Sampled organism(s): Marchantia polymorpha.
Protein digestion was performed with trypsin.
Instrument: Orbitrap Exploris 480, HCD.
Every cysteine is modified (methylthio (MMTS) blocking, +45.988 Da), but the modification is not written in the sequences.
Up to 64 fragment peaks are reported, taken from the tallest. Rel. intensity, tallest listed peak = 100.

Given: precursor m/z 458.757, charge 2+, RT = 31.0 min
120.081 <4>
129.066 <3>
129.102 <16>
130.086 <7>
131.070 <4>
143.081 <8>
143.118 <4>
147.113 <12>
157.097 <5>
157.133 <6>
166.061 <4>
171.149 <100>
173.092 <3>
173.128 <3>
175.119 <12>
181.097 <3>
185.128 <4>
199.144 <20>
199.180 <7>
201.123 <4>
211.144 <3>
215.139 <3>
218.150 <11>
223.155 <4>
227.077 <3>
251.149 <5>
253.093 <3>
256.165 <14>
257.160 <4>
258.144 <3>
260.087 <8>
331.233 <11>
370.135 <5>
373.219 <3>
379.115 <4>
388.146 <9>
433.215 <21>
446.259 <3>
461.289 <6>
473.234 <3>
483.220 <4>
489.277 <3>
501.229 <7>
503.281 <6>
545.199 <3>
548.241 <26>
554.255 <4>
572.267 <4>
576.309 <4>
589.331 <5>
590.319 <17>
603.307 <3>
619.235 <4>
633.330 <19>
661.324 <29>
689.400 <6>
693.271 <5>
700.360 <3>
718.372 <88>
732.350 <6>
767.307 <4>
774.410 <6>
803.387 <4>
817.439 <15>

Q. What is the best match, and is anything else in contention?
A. VVGASGDLAK 0.99

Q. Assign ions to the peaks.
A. [(147.113, "y(1)"), (218.150, "y(2)"), (331.233, "y(3)"), (446.259, "y(4)"), (503.281, "y(5)"), (590.319, "y(6)"), (718.372, "y(8)"), (817.439, "y(9)"), (199.144, "b(2)"), (256.165, "b(3)"), (129.102, "y(1)-H2O"), (130.086, "y(1)-NH3"), (201.123, "y(2)-NH3"), (700.360, "y(8)-H2O"), (171.149, "a(2)"), (129.066, "GA internal"), (157.097, "VG internal"), (157.133, "LA-CO internal"), (185.128, "LA internal"), (260.087, "SGD internal")]